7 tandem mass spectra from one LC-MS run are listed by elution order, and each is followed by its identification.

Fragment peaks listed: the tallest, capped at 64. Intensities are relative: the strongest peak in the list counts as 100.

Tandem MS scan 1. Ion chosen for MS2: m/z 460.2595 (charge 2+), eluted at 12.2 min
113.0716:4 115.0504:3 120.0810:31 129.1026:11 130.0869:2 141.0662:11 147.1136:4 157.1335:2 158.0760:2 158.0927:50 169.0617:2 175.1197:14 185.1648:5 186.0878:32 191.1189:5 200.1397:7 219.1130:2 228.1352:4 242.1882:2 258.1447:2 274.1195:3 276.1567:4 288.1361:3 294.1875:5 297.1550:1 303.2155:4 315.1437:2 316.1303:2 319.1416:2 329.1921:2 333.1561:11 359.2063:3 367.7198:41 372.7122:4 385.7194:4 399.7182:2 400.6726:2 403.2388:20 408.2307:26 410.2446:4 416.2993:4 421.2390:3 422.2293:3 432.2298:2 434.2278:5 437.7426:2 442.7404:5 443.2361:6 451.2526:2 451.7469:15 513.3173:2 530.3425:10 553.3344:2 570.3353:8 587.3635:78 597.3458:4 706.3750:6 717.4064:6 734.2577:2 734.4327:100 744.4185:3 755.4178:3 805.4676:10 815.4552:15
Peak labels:
175.1197: y1 +R
303.2155: y2 +K
416.2993: y3 +L
530.3425: y4 +N
587.3635: y5 +G
294.1875: y5++
734.4327: y6 +F
367.7198: y6++
805.4676: y7 +A
403.2388: y7++
186.0878: b2 +NA
333.1561: b3 +F
513.3173: y4-NH3
570.3353: y5-NH3
717.4064: y6-NH3
359.2063: y6-NH3++
169.0617: b2-NH3
315.1437: b3-H2O
316.1303: b3-NH3
158.0927: a2
451.2526: precursor-H2O++
451.7469: precursor-NH3++
191.1189: int. AF-CO
200.1397: int. NL-CO
219.1130: int. AF
228.1352: int. NL
242.1882: int. LK
319.1416: int. FGN
120.0810: imm F
Likeliest peptide: NAFGNLKR
Probability: 0.99
Close rivals: none in contention

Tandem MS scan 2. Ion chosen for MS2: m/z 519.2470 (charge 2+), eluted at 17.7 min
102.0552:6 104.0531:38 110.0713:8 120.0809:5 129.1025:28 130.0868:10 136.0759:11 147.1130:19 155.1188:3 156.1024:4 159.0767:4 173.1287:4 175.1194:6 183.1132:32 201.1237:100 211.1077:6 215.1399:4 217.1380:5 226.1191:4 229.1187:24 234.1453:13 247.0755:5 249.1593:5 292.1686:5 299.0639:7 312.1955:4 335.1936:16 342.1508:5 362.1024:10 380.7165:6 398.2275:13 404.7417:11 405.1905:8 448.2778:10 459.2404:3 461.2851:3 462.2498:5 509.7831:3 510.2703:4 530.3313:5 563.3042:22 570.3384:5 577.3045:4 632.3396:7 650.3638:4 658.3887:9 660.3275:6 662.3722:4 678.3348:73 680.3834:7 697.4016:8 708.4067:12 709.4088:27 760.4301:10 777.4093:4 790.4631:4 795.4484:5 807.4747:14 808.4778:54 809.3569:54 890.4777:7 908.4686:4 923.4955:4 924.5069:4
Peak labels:
147.1130: y1 +K
234.1453: y2 +S
335.1936: y3 +T
448.2778: y4 +L
563.3042: y5 +D
678.3348: y6 +D
405.1905: y7++ +M
229.1187: b2 +EV
129.1025: y1-H2O
130.0868: y1-NH3
660.3275: y6-H2O
211.1077: b2-H2O
342.1508: b3-H2O
102.0552: a1
201.1237: a2
215.1399: int. LT
247.0755: int. MD
362.1024: int. MDD
104.0531: imm M
Likeliest peptide: EVMDDLTSK
Probability: 0.99
Close rivals: none in contention

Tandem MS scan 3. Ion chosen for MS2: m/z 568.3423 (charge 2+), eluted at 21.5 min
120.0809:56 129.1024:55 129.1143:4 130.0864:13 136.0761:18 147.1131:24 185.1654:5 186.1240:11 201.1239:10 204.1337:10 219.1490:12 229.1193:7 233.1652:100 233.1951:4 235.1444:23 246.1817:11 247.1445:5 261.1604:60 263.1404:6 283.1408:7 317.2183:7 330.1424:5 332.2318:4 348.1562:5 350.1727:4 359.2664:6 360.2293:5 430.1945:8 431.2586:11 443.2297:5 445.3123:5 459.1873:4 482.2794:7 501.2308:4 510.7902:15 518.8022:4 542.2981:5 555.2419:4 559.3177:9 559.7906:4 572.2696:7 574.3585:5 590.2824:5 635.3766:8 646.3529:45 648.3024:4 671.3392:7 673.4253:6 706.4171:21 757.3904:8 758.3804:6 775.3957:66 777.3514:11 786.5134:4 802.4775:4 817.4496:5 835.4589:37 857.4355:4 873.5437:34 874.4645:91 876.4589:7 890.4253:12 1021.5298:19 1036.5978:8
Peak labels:
147.1131: y1 +K
332.2318: y3 +GK
445.3123: y4 +I
574.3585: y5 +E
673.4253: y6 +V
786.5134: y7 +L
873.5437: y8 +S
1036.5978: y9 +Y
518.8022: y9++
263.1404: b2 +VY
350.1727: b3 +S
129.1024: y1-H2O
130.0864: y1-NH3
235.1444: a2
136.0761: imm Y
Likeliest peptide: VYSLVEIGKK
Probability: 0.99
Close rivals: none in contention
Likely co-fragmented peptide: LFVESQNLGK, charge 2, m/z 567.81; its peaks: y2 204.1337, b2 261.1604, y3 317.2183, b3 360.2293, y5 559.3177, y6 646.3529, y7 775.3957, y8 874.4645, y9 1021.5298

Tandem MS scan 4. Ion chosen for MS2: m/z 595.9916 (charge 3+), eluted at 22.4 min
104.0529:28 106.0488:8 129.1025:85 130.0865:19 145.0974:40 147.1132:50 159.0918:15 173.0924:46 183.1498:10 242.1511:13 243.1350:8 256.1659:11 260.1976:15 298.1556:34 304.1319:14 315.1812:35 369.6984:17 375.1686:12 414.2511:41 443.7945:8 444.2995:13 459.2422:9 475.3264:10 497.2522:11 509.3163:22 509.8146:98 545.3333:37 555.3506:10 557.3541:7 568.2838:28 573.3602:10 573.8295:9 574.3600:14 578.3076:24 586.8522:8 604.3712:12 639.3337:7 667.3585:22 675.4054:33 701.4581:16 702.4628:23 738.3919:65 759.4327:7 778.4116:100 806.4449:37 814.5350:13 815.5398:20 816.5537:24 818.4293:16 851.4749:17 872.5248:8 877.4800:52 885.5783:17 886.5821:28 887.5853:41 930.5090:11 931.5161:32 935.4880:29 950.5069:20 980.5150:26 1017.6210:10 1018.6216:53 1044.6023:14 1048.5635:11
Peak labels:
147.1132: y1 +K
475.3264: y4 +TKV
604.3712: y5 +E
675.4054: y6 +A
806.4449: y7 +M
935.4880: y8 +E
1048.5635: y9 +L
568.2838: b5
667.3585: b6 +V
738.3919: b7 +A
369.6984: b7++
851.4749: b8 +L
980.5150: b9 +E
129.1025: y1-H2O
130.0865: y1-NH3
459.2422: y8-H2O++
639.3337: int. PEVALE
104.0529: imm M
Likeliest peptide: ARNPEVALEMAETKVK
Probability: 0.99
Close rivals: none in contention

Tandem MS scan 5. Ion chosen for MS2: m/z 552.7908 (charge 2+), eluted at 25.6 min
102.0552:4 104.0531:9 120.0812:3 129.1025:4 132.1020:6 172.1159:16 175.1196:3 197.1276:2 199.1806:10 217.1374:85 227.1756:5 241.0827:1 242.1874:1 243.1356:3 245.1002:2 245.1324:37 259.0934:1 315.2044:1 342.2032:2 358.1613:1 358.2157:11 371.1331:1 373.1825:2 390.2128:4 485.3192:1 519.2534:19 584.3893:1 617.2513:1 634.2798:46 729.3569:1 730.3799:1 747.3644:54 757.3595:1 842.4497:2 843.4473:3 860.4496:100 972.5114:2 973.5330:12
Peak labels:
175.1196: y1 +R
390.2128: y3 +NT
519.2534: y4 +E
634.2798: y5 +D
747.3644: y6 +L
860.4496: y7 +L
973.5330: y8 +I
245.1324: b2 +MI
358.2157: b3 +L
373.1825: y3-NH3
617.2513: y5-NH3
729.3569: y6-H2O
217.1374: a2
199.1806: int. IL-CO
227.1756: int. IL
342.2032: int. LLD
358.1613: int. LDE
102.0552: imm E
104.0531: imm M
Likeliest peptide: MILLDENTR
Probability: 0.99
Close rivals: none in contention

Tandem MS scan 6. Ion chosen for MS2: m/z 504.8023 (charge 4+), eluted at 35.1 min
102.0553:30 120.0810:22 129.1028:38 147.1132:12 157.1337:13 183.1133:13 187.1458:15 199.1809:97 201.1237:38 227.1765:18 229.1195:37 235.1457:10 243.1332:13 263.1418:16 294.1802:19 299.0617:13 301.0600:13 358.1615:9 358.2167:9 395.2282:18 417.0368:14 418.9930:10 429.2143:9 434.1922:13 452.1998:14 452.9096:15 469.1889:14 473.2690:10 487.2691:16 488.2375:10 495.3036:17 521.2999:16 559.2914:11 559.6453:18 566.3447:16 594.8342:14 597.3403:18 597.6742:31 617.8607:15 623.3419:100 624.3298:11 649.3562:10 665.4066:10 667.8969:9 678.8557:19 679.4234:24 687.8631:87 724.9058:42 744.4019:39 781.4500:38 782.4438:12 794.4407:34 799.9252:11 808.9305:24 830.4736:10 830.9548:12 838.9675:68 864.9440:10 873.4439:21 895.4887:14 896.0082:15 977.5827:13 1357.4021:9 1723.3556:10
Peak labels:
147.1132: y1 +K
294.1802: y2 +F
395.2282: y3 +T
977.5827: y8
617.8607: y10++ +EK
724.9058: y12++ +DV
781.4500: y13++ +L
521.2999: y13+++
838.9675: y14++ +D
559.6453: y14+++
895.4887: y15++ +L
597.3403: y15+++
227.1765: b2 +LI
129.1028: y1-H2O
199.1809: a2
102.0553: imm E
120.0810: imm F
597.6742: y15+++ isotope
Likeliest peptide: LILDLDVEKNKLNITFK
Probability: 0.99
Close rivals: none in contention

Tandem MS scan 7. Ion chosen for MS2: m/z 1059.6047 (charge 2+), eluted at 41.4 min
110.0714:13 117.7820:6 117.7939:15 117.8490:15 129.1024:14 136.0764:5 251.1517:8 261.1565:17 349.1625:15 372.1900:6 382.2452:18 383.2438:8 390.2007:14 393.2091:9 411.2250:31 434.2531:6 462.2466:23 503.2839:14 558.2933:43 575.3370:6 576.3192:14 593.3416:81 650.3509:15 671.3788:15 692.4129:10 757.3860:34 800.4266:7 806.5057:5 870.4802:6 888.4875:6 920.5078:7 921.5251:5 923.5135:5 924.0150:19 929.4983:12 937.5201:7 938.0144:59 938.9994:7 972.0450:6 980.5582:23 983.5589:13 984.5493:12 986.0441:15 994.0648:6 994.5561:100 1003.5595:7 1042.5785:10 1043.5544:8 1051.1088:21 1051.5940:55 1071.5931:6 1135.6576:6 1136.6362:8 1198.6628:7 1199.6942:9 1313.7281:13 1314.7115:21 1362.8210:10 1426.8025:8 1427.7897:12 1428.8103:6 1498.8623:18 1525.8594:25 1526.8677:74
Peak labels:
382.2452: y3 +HLL
593.3416: y5 +PN
692.4129: y6 +V
920.5078: y8 +DI
1135.6576: y10 +SK
757.3860: b7
870.4802: b8 +L
983.5589: b9 +I
1198.6628: b11 +SK
1313.7281: b12 +D
1426.8025: b13 +I
1525.8594: b14 +V
937.5201: b17++ +PNH
994.0648: b18++ +L
576.3192: y5-NH3
1051.1088: precursor-NH3++
349.1625: int. PNH
462.2466: int. PNHL
110.0714: imm H
Likeliest peptide: ARETLADLISKDIVPNHLL
Probability: 0.99
Close rivals: none in contention

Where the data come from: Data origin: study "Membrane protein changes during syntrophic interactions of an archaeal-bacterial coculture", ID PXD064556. The study's record names Nitratidesulfovibrio vulgaris str. Hildenborough and Methanococcus maripaludis S2. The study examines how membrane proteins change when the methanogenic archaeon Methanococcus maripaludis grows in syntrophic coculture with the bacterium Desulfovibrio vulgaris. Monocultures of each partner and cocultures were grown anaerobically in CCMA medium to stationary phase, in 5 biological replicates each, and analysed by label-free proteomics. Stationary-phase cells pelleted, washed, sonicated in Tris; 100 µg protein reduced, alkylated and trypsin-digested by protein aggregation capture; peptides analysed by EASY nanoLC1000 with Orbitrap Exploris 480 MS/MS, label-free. Recorded for this sample: treatment: monoculture; material: whole cells; medium: CCMA medium, anaerobic, 37 °C; time: stationary phase. Cleavage enzyme: trypsin. The fragmentation method was HCD, and the measurements were made on Orbitrap Exploris 480.